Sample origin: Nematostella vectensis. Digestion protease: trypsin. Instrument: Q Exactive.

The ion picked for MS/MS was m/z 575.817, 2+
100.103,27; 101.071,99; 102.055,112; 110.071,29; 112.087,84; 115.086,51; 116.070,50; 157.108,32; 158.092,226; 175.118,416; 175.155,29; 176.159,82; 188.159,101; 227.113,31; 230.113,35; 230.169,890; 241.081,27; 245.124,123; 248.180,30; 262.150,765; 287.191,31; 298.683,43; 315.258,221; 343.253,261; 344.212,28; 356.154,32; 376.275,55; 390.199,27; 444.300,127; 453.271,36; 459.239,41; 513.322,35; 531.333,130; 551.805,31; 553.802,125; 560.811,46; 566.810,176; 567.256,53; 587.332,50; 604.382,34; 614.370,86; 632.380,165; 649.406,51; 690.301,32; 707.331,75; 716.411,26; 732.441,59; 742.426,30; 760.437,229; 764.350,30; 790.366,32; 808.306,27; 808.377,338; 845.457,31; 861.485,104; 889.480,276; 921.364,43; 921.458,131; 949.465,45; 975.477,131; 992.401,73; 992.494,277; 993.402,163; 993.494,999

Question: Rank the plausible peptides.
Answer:
* (tmt)-ITSTQESR | 99%

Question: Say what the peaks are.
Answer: 230.169 (tag ion), 262.150 (y2), 175.118 (y1), 808.377 (y7), 889.480 (b6), 343.253 (b1), 760.437 (b5), 158.092 (y1-NH3), 315.258 (a1), 566.810 (precursor-H2O^2), 632.380 (b4), 531.333 (b3), 444.300 (b2), 245.124 (y2-NH3), 102.055 (imm. E), 861.485 (a6), 101.071 (imm. Q), 614.370 (b4-H2O), 112.087 (imm. R-NH3), 707.331 (y6), 732.441 (a5), 230.113 (int TQ), 513.322 (b3-H2O), 604.382 (a4), 157.108 (y1-H2O), 790.366 (y7-H2O), 690.301 (y6-NH3), 742.426 (b5-H2O)

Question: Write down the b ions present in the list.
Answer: b1, b2, b3, b4, b5 and b6.

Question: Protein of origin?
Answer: Xaa-Pro dipeptidyl-peptidase C-terminal domain-containing protein (NEMVEDRAFT_v1g136834, A7SXL0), residues 362 to 369.

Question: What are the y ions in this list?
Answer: y1, y2, y6 and y7.